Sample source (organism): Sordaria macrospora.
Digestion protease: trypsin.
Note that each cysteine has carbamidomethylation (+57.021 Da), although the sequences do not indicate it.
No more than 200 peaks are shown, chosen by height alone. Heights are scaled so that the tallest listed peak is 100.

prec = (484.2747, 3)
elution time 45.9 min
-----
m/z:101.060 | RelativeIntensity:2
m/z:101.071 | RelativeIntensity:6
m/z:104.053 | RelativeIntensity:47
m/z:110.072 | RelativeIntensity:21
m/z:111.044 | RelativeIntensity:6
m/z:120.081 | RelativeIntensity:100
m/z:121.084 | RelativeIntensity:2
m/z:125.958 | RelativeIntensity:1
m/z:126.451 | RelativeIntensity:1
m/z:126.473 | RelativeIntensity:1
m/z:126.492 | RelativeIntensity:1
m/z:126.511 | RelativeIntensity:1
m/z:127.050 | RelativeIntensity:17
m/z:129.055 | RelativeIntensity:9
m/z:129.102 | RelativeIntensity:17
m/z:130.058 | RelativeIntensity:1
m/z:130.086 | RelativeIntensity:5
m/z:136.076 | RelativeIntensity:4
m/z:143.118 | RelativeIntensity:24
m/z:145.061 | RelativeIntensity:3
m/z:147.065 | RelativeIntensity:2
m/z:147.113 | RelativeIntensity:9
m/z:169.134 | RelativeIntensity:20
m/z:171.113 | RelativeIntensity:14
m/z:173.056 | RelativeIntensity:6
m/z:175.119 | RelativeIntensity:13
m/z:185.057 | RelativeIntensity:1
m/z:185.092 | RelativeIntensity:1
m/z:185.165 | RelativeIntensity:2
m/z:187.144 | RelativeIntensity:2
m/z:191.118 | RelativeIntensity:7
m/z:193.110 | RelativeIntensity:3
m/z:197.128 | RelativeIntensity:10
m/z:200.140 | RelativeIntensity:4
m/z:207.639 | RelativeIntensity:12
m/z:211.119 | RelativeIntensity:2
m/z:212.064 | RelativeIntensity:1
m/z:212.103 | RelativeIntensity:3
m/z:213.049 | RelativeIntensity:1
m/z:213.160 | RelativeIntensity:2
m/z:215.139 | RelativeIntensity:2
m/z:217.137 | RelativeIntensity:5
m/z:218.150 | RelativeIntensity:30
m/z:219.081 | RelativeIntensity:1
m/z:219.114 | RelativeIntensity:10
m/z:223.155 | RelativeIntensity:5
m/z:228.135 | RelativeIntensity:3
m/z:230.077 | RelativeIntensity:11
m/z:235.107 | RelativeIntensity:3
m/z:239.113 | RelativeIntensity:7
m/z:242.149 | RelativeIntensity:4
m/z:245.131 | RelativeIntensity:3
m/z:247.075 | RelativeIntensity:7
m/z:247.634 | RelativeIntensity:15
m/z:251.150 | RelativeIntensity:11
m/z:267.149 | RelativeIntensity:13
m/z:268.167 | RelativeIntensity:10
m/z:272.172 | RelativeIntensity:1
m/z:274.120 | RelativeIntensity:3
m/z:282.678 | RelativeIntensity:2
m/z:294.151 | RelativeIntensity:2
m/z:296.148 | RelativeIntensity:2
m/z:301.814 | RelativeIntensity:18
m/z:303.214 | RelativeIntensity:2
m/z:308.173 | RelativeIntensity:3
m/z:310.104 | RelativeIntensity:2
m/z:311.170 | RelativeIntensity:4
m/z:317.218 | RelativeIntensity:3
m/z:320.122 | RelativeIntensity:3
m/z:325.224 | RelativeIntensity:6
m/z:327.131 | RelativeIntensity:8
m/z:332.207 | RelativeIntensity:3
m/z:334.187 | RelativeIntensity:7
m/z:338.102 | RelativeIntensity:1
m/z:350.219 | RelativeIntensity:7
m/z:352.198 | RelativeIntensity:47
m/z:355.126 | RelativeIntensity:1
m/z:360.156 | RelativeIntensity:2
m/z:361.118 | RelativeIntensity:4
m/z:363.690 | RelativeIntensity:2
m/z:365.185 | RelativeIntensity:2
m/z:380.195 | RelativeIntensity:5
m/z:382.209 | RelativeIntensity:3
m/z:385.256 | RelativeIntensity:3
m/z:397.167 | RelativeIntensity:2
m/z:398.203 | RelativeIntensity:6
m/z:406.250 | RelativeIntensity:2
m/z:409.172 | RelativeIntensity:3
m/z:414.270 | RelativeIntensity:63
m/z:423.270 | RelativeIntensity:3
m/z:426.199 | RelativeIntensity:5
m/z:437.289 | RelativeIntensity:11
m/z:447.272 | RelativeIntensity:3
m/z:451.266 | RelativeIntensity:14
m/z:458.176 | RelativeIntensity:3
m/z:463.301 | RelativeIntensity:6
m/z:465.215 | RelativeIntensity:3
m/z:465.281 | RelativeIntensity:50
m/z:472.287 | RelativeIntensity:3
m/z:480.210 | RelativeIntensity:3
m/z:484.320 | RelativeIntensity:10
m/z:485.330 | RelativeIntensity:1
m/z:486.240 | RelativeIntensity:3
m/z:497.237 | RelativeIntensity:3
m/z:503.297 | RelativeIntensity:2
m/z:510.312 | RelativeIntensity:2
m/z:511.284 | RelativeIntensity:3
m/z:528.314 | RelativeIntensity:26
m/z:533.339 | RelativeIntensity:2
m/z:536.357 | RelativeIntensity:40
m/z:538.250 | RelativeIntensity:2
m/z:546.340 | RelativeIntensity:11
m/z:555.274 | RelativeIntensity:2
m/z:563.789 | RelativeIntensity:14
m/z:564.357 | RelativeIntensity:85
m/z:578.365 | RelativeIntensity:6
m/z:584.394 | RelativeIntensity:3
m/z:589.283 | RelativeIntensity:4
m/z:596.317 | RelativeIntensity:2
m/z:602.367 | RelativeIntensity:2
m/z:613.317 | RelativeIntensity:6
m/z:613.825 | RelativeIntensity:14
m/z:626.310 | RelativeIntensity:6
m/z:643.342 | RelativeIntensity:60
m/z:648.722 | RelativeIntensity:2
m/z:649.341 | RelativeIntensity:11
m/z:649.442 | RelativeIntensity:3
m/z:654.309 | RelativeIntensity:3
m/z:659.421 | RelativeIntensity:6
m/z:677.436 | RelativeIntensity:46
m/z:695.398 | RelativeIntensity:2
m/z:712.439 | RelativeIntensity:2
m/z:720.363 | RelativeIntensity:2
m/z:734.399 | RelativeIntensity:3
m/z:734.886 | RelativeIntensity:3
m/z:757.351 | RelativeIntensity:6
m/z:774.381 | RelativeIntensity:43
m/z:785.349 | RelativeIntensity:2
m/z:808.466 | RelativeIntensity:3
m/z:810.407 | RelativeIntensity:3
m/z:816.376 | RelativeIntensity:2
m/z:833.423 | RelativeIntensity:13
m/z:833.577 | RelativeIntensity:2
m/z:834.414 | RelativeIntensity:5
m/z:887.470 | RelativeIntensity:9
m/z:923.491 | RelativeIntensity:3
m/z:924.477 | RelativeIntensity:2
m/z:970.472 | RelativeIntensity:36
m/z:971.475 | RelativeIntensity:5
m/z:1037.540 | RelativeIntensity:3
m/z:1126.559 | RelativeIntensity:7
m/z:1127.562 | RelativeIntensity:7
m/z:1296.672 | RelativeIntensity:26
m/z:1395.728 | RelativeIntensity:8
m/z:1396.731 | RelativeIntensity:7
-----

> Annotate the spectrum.
| m/z | ion |
|---|---|
| 104.053 | imm(M) |
| 110.072 | imm(H) |
| 129.102 | y1-H2O |
| 130.086 | y1-NH3 |
| 143.118 | int. VA-CO |
| 147.113 | y1 |
| 171.113 | int. VA |
| 185.165 | int. LV-CO |
| 187.144 | a2 |
| 197.128 | b2-H2O |
| 200.140 | y2-H2O |
| 207.639 | y4++ |
| 211.119 | int. TH-CO |
| 212.103 | int. NP |
| 213.160 | int. LV |
| 215.139 | b2 |
| 217.137 | int. LM-CO |
| 218.150 | y2 |
| 219.081 | int. MD-CO |
| 223.155 | int. HL-CO |
| 230.077 | int. DN |
| 239.113 | int. TH |
| 245.131 | int. LM |
| 247.075 | int. MD |
| 251.150 | int. HL |
| 268.167 | int. PVA |
| 282.678 | b5++ |
| 311.170 | int. NPV |
| 317.218 | y3 |
| 327.131 | int. DNP |
| 334.187 | b3-H2O |
| 350.219 | int. HLV |
| 352.198 | b3 |
| 360.156 | int. LMD |
| 361.118 | int. MDN |
| 382.209 | int. NPVA |
| 414.270 | y4 |
| 426.199 | int. DNPV |
| 437.289 | a4 |
| 447.272 | b4-H2O |
| 451.266 | int. THLV |
| 463.301 | int. HLVL |
| 465.281 | b4 |
| 511.284 | y5-NH3 |
| 528.314 | y5 |
| 536.357 | a5 |
| 546.340 | b5-H2O |
| 564.357 | b5 |
| 626.310 | y6-NH3 |
| 643.342 | y6 |
| 649.442 | a6 |
| 659.421 | b6-H2O |
| 677.436 | b6 |
| 757.351 | y7-NH3 |
| 774.381 | y7 |
| 808.466 | b7 |
| 887.470 | y8 |
| 923.491 | b8 |
| 1037.540 | b9 |

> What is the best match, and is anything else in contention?
1) LTHLVLMDNPVAK, 0.99

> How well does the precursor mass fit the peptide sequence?
By calculation the m/z is 484.2744, which means an error of +0.6 ppm.